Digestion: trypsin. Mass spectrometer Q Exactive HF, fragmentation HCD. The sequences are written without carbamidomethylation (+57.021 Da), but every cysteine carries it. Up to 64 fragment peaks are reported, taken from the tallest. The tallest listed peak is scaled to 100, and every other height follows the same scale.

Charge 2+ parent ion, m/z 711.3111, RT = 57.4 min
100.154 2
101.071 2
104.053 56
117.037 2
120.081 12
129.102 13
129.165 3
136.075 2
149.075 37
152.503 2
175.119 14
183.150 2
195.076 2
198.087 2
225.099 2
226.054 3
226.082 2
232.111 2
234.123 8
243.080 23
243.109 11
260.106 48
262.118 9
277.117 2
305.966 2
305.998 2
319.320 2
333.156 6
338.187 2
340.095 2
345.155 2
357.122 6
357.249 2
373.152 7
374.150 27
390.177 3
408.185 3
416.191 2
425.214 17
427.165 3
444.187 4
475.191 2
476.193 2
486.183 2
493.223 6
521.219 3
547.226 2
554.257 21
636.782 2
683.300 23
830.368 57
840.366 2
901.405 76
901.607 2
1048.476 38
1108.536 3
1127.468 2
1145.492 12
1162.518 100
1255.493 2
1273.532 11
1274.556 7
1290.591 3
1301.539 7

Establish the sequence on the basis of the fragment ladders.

Converting the precursor at m/z 711.3111 (2+) to neutral mass gives 1420.608 Da.

From a start of water plus a proton (19.018), the y ions read from the C-terminal end:
y1 175.119: +156.101 = R
y3 425.214: +250.095 = a gap that could be S + Y
y4 554.257: +129.043 = E
y5 683.300: +129.043 = E
y6 830.368: +147.068 = F
y7 901.405: +71.037 = A
y8 1048.476: +147.071 = F
y9 1162.518: +114.042 = N
Between the last y ion and the whole peptide (MH+): 259.10 = a gap that could be C(+57.02) + V, or M + Q

Starting from a proton (1.007), the b series reads from the N-terminus:
b2 260.106: +259.099 = a gap that could be C(+57.02) + V, or M + Q
b3 374.150: +114.044 = N
b4 521.219: +147.069 = F

Putting the steps together: <gap 259.099>NFAFEE<gap 250.095>R. This is not a full sequence.

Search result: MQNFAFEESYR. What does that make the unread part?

MQ weighs 259.099, for the gap of 259.099.
SY weighs 250.095, for the gap of 250.095.
The peptide's calculated mass is 1420.608 Da.

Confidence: confident
Interpreted peaks: {"1162.52": "y9", "901.41": "y7", "830.37": "y6", "104.05": "imm(M)", "260.11": "b2", "1048.48": "y8", "374.15": "b3", "683.30": "y5", "243.08": "b2-NH3", "554.26": "y4", "425.21": "y3", "175.12": "y1", "120.08": "imm(F)", "1145.49": "y9-NH3", "243.11": "int QN", "262.12": "int NF", "234.12": "int NF-CO", "357.12": "b3-NH3", "493.22": "a4", "333.16": "int NFA", "521.22": "b4", "390.18": "int QNF", "408.19": "y3-NH3", "136.08": "imm(Y)", "101.07": "imm(Q)", "636.78": "y10-H2O++", "232.11": "a2", "277.12": "int FE"}